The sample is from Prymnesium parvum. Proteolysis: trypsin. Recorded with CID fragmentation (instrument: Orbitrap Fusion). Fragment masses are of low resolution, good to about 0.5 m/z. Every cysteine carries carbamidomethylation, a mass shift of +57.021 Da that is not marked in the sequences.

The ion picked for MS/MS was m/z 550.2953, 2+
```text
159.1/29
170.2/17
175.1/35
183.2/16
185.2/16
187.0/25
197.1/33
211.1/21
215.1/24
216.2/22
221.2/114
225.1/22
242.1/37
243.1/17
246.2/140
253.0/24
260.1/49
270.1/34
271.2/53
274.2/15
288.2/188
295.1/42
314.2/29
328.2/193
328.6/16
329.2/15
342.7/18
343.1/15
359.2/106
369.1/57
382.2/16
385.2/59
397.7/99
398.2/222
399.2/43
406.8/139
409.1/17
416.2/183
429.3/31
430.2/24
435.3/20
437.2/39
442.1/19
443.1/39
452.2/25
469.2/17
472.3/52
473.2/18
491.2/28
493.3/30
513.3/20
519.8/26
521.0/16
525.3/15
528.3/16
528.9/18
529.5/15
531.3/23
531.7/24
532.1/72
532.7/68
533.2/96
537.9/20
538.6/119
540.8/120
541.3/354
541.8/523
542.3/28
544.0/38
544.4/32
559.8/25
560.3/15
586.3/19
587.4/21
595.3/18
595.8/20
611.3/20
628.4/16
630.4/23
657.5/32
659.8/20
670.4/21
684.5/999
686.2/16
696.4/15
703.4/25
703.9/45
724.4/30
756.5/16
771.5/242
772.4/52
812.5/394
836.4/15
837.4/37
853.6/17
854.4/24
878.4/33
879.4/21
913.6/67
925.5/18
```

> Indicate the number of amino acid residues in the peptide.
A total of 9 residues.

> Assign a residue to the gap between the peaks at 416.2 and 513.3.
The gap equals 97.1 and corresponds to proline (P), which has a residue mass of 97.1.

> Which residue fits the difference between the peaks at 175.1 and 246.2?
The difference is 71.1, which corresponds to alanine (A), residue mass 71.0.

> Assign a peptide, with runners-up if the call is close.
WTQPDLLAR
Confidence in the match: 99%
Other contenders: -

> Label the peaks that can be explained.
175.1 [y1]; 246.2 [y2]; 260.1 [a2]; 270.1 [b2-18]; 288.2 [b2]; 359.2 [y3]; 397.7 [y7-18^2]; 398.2 [b3-18]; 406.8 [y7^2]; 416.2 [b3]; 472.3 [y4]; 473.2 [y4 M+1]; 513.3 [b4]; 541.8 [p-18^2]; 587.4 [y5]; 611.3 [b5-17]; 684.5 [y6]; 724.4 [b6-17]; 812.5 [y7]; 837.4 [b7-17]; 854.4 [b7]; 913.6 [y8]

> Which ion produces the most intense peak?
The peak at m/z 684.5 is assigned to y6, which represents the last 6 residues (PDLLAR), charge 1+.

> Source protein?
Uncharacterized protein (AB1Y20_022508, A0AB34JGG4), residues 10 to 18.